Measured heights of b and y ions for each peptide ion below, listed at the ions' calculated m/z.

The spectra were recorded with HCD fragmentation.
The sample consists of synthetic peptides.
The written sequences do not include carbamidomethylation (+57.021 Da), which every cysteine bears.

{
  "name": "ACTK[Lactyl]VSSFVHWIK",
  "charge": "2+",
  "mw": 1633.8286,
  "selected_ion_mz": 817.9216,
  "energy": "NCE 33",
  "mz_values": [147.113,260.197,446.276,583.335,651.864,682.404,702.388,744.869,829.472,916.504,1003.536,1102.604,1302.720,1403.768],
  "intensity_values": [2915,1355,4014,6392,715,1835,975,997,1068,1935,10000,6587,3081,2600],
  "annotation": ["y1+","y2+","y3+","y4+","y10++","y5+","y11++","b12++","y6+","y7+","y8+","y9+","y10+","y11+"]
}

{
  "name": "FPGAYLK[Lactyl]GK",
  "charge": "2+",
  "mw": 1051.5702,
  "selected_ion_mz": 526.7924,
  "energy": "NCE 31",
  "mz_values": [147.113,204.134,245.128,302.150,404.250,404.732,453.258,517.334,649.334,680.398,751.435,808.456,849.451,905.509],
  "intensity_values": [2688,1532,1412,776,2866,72,10000,1454,111,1142,773,3738,32,1061],
  "annotation": ["y1+","y2+","b2+","b3+","y3+","y7++","y8++","y4+","b6+","y5+","y6+","y7+","b7+","y8+"]
}

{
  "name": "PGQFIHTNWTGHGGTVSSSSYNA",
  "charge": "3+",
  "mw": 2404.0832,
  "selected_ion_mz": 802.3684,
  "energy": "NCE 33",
  "mz_values": [204.098,283.140,430.208,543.293,680.352,745.850,796.374,845.908,889.424,895.442,932.940,1239.591],
  "intensity_values": [10000,7935,9473,2385,4783,3030,6436,5376,4636,2328,4060,2549],
  "annotation": ["y2+","b3+","b4+","b5+","b6+","b14++","b15++","b16++","b17++","b8+","b18++","b11+"]
}

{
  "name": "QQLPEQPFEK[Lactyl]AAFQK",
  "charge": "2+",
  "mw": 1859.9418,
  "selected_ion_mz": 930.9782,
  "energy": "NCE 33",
  "mz_values": [147.113,257.124,275.171,370.208,422.240,493.277,564.314,569.301,724.362,746.378,764.430,893.473,1040.541,1137.594,1265.652,1394.695,1491.748,1604.832],
  "intensity_values": [2274,6313,916,3660,1753,1428,2275,586,585,1005,2012,1533,508,10000,728,643,6895,728],
  "annotation": ["y1+","b2+","y2+","b3+","y3+","y4+","y5+","y9++","b6+","y12++","y6+","y7+","y8+","y9+","y10+","y11+","y12+","y13+"]
}

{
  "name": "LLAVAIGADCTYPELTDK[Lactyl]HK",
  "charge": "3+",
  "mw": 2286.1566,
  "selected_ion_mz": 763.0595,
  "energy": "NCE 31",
  "mz_values": [147.113,227.175,298.213,397.281,407.227,468.318,484.288,520.275,581.402,599.315,601.806,638.424,652.330,700.362,709.461,789.859,813.446,942.489,945.949,984.518,1039.542,1085.566,1202.605,1303.653],
  "intensity_values": [1106,10000,6450,1405,222,1841,1212,1536,750,637,755,103,85,1676,33,121,1534,1490,32,29,9902,293,1847,1129],
  "annotation": ["y1+","b2+","b3+","b4+","y6++","b5+","y3+","y8++","b6+","y4+","y9++","b7+","y10++","y5+","b8+","y12++","y6+","y7+","y16++","b10+","y8+","b11+","y9+","y10+"]
}

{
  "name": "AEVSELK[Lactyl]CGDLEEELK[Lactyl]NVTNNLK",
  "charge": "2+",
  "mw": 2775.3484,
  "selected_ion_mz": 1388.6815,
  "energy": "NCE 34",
  "mz_values": [147.113,201.087,260.197,300.155,374.240,387.187,488.283,516.230,589.330,629.314,688.399,802.442,829.430,1002.558,1046.482,1115.642,1244.684,1373.727,1615.854,1787.902],
  "intensity_values": [1395,6465,1311,2795,1683,943,3547,2705,10000,1628,3071,7690,1921,3579,1140,1925,1371,2510,1124,1724],
  "annotation": ["y1+","b2+","y2+","b3+","y3+","b4+","y4+","b5+","y5+","b6+","y6+","y7+","b7+","y8+","b9+","y9+","y10+","y11+","y13+","y15+"]
}

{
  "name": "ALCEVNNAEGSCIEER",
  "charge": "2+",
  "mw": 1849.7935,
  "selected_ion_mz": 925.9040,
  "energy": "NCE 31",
  "mz_values": [175.119,185.128,304.162,433.204,546.288,573.270,706.319,793.351,801.356,833.843,850.372,872.393,890.385,979.415,1050.452,1145.489,1164.495,1278.538,1377.606,1418.604,1506.649],
  "intensity_values": [10000,1543,3293,2678,2791,3667,203,2277,1936,1881,4390,385,215,3611,4668,773,2115,3662,643,298,854],
  "annotation": ["y1+","b2+","y2+","y3+","y4+","b5+","y5+","y6+","b7+","y14++","y7+","b8+","y15++","y8+","y9+","b11+","y10+","y11+","y12+","b13+","y13+"]
}

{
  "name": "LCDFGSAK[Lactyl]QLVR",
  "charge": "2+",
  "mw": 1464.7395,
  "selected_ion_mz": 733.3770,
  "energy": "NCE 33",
  "mz_values": [175.119,274.187,387.271,515.330,593.239,715.446,786.483,873.515,930.537,1077.605,1192.632],
  "intensity_values": [3894,968,894,2292,186,1979,2727,2563,8926,5474,10000],
  "annotation": ["y1+","y2+","y3+","y4+","b5+","y5+","y6+","y7+","y8+","y9+","y10+"]
}

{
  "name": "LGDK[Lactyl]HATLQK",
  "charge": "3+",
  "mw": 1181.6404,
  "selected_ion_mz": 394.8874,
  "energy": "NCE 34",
  "mz_values": [147.113,171.113,275.171,286.140,312.161,347.680,349.203,388.255,398.203,449.261,486.256,489.303,506.775,535.285,560.340,623.315,694.352,697.399,795.400,897.515],
  "intensity_values": [10000,1663,4004,969,1469,458,1987,2869,969,3633,320,3909,479,3582,6851,626,1106,5669,5420,291],
  "annotation": ["y1+","b2+","y2+","b3+","b5++","b6++","y6++","y3+","b7++","y7++","b4+","y4+","y8++","y9++","y5+","b5+","b6+","y6+","b7+","y7+"]
}

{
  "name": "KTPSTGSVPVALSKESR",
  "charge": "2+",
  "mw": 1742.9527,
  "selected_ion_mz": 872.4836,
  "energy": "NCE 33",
  "mz_values": [175.119,230.150,262.151,327.203,414.235,515.282,613.343,615.346,659.336,665.870,785.428,855.457,1229.685,1330.733,1417.765,1482.816,1569.848],
  "intensity_values": [1415,38,2676,10000,932,212,148,164,107,85,63,286,5562,4268,6240,171,64],
  "annotation": ["y1+","b2+","y2+","b3+","b4+","b5+","b13++","y12++","b7+","y13++","b16++","b9+","y12+","y13+","y14+","b15+","b16+"]
}

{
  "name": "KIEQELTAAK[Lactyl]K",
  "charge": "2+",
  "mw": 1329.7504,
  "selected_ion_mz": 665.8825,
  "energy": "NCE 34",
  "mz_values": [147.113,242.186,347.229,371.229,418.266,489.303,499.287,590.351,628.330,703.435,741.414,832.477,842.462,913.499,960.536,984.536,1089.579,1184.652,1202.663],
  "intensity_values": [3278,1611,6349,1721,3375,3591,265,3975,910,3380,1126,3213,740,1621,2850,3770,10000,1643,4403],
  "annotation": ["y1+","b2+","y2+","b3+","y3+","y4+","b4+","y5+","b5+","y6+","b6+","y7+","b7+","b8+","y8+","b9+","y9+","b10+","y10+"]
}

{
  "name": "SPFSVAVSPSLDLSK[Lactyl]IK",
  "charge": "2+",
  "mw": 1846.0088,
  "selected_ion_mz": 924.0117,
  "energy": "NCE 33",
  "mz_values": [147.113,185.092,260.197,332.160,419.193,460.313,518.261,547.345,589.298,660.429,688.366,775.398,775.456,888.540,975.572,1072.625,1159.657,1258.725,1329.762,1428.831,1515.863,1662.931],
  "intensity_values": [1412,3022,902,4753,3013,1552,1483,2781,3606,3315,1340,275,994,724,555,8789,10000,4050,7085,1272,1044,484],
  "annotation": ["y1+","b2+","y2+","b3+","b4+","y3+","b5+","y4+","b6+","y5+","b7+","b8+","y6+","y7+","y8+","y9+","y10+","y11+","y12+","y13+","y14+","y15+"]
}

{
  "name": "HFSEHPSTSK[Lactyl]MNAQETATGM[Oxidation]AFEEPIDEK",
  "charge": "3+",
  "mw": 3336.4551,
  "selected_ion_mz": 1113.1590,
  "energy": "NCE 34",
  "mz_values": [276.155,285.135,391.182,501.209,601.319,605.778,638.268,671.298,728.320,730.362,763.838,827.868,1006.473,1281.567,1341.589],
  "intensity_values": [3081,3440,2981,1301,10000,1400,6172,1504,2482,1377,2054,1224,1345,2294,1844],
  "annotation": ["y2+","b2+","y3+","b4+","y5+","b10++","b5+","b11++","b12++","y6+","b13++","b14++","y8+","y11+","b11+"]
}

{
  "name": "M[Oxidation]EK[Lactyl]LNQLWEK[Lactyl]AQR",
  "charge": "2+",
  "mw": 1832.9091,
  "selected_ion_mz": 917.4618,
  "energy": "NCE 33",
  "mz_values": [175.119,303.178,374.215,477.201,574.331,590.285,703.373,889.453,1002.537,1130.595,1244.638,1357.722,1557.838],
  "intensity_values": [10000,1077,1097,4668,1687,1110,1493,4519,3047,2783,6411,3259,1068],
  "annotation": ["y1+","y2+","y3+","b3+","y4+","b4+","y5+","y6+","y7+","y8+","y9+","y10+","y11+"]
}